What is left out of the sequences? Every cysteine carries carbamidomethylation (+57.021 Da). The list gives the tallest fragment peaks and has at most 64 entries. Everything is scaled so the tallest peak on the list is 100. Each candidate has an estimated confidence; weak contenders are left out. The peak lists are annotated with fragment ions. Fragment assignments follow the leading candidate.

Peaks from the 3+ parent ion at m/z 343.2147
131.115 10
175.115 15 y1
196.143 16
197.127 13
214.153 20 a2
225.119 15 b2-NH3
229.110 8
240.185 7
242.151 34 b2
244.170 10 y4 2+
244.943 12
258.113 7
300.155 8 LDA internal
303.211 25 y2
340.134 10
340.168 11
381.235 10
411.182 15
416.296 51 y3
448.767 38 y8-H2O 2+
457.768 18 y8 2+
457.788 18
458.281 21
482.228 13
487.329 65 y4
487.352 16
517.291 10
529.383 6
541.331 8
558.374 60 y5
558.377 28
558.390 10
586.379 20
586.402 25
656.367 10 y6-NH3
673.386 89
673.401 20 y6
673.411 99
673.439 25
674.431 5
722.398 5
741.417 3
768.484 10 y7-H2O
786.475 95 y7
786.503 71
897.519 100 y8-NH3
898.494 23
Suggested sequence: IQLDAALKR - 0.99
Error: +3.6 ppm | Intensity explained: 49% | Backbone bonds with an ion: 8 of 8 | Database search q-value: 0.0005 | Measured neutral mass: 1026.622 Da

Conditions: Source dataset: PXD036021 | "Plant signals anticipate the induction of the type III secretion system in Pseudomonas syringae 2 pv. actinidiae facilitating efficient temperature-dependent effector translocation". In terms of species, the sample is from Pseudomonas syringae. Conditions of this sample: material: culture supernatant (secretome); medium: hrp-inducing minimal medium (HIM). The proteins were cleaved with trypsin. Instrument used: TripleTOF 5600.